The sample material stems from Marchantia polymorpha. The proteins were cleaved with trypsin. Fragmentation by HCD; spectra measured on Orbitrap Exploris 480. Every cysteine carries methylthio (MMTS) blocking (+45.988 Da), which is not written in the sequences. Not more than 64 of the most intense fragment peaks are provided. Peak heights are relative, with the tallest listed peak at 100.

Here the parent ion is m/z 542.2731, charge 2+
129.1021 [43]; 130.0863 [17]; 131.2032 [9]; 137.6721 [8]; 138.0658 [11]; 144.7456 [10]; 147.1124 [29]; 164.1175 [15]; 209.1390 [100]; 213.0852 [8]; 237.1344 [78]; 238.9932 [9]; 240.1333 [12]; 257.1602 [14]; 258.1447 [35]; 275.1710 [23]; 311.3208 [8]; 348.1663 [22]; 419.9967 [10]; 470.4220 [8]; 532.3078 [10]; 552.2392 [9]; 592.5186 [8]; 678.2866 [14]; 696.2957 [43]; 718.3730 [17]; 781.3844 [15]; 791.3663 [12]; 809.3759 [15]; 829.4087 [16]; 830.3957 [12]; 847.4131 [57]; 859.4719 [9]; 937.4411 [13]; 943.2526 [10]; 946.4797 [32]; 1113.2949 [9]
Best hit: HVEGEGSLQK, 99%
Modified residues: none | Chemical formula: C45H74N14O17 | Monoisotopic mass: 1082.5356 Da | Bonds covered: 7 of 9 | Order not fixed by the main ion series: G4-E5, G6-S7
What each peak is: 129.1021: y1-H2O+, 130.0863: y1-NH3+, 147.1124: y1+, 209.1390: a2+, 237.1344: b2+, 257.1602: y2-H2O+, 258.1447: y2-NH3+, 275.1710: y2+, 348.1663: b3-H2O+, 532.3078: y5+, 552.2392: b5+, 678.2866: b7-H2O+, 696.2957: b7+, 718.3730: y7+, 781.3844: a8+, 791.3663: b8-H2O+, 809.3759: b8+, 829.4087: y8-H2O+, 830.3957: y8-NH3+, 847.4131: y8+, 937.4411: b9+, 946.4797: y9+